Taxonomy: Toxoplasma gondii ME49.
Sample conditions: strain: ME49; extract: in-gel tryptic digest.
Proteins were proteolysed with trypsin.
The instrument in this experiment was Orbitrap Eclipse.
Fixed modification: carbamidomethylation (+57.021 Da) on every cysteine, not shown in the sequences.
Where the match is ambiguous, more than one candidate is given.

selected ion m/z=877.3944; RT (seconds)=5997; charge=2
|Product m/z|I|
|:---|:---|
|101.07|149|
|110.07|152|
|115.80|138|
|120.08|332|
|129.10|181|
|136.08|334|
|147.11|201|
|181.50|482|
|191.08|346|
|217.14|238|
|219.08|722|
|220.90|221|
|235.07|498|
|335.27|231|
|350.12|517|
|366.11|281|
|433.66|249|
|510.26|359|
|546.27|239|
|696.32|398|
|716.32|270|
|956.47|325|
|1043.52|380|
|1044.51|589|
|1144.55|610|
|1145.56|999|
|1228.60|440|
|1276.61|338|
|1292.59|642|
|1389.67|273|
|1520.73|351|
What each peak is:
mz,ion
120.08,imm(F)
129.10,y1-H2O
147.11,y1
191.08,a2
219.08,b2
350.12,b3
510.26,y4
696.32,y6
956.47,y8
1043.52,y9
1144.55,y10
Peptide candidates: {"SMMIM(ox)TSFIADTFDK": "probable, 90%"}
Mods: oxidation on M5 | Chemical formula: C76H120N16O25S3 | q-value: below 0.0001 | Neutral mass: 1752.774 Da | Residues the ladder does not order: S1-M2, I4-M5, F8-I9, A10-D11, T12-D14